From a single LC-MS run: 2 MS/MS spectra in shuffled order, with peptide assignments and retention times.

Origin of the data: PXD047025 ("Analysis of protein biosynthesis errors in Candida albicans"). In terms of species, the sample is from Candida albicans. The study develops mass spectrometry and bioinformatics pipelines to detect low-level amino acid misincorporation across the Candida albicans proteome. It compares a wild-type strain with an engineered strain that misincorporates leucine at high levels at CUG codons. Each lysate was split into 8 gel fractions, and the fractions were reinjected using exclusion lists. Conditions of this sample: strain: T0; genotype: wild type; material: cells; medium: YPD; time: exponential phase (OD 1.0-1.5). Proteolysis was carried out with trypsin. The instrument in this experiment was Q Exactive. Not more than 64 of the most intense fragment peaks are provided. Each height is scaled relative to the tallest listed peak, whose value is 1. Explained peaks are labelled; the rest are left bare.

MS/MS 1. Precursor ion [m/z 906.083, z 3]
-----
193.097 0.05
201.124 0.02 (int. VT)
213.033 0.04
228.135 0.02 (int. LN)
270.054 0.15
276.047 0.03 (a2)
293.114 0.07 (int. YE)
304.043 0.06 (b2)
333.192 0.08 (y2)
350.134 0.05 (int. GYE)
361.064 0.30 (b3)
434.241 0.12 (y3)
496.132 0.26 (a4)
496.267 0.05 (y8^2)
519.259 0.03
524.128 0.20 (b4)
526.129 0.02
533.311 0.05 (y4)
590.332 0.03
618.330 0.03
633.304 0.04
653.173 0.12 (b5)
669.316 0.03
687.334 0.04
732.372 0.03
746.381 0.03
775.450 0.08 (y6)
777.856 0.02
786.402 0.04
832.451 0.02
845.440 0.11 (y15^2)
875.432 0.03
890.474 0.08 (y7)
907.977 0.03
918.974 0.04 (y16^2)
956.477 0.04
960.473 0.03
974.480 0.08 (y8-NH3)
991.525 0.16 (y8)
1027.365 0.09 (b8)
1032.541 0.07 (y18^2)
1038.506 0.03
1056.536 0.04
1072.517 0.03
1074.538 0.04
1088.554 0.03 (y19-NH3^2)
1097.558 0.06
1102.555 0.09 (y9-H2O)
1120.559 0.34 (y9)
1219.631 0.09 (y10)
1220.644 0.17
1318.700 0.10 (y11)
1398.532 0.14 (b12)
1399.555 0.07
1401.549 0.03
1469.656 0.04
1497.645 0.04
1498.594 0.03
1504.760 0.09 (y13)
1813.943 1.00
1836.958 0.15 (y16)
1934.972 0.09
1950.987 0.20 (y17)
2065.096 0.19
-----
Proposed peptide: C[+39.9949]C[+57.0215]GYELNFGKGEVVETDNKVTWK
Posterior probability: 0.90
Eluted at 62.6 min

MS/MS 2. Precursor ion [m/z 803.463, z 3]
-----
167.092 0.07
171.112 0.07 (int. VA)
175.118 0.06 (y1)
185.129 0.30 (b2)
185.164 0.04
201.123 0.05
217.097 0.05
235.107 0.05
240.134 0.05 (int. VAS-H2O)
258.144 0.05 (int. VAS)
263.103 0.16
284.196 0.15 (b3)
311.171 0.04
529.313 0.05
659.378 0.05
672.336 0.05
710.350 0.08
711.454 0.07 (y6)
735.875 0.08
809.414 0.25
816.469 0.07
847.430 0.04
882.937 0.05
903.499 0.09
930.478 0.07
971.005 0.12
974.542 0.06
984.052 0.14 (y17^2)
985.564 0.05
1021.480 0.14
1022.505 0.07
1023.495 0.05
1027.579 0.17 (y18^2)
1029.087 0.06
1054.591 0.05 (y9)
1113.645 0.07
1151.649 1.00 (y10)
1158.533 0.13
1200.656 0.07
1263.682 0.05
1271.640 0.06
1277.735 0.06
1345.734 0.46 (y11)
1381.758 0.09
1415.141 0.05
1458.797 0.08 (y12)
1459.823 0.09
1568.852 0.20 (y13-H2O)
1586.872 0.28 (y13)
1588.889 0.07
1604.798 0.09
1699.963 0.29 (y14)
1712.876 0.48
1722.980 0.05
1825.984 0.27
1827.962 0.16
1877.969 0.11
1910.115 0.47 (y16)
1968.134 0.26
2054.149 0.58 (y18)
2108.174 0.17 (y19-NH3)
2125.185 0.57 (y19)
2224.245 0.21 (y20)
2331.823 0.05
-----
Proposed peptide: AIVASGPLIQLH[+57.0215]PNTQPNIVLR
Posterior probability: 0.90
Eluted at 61.8 min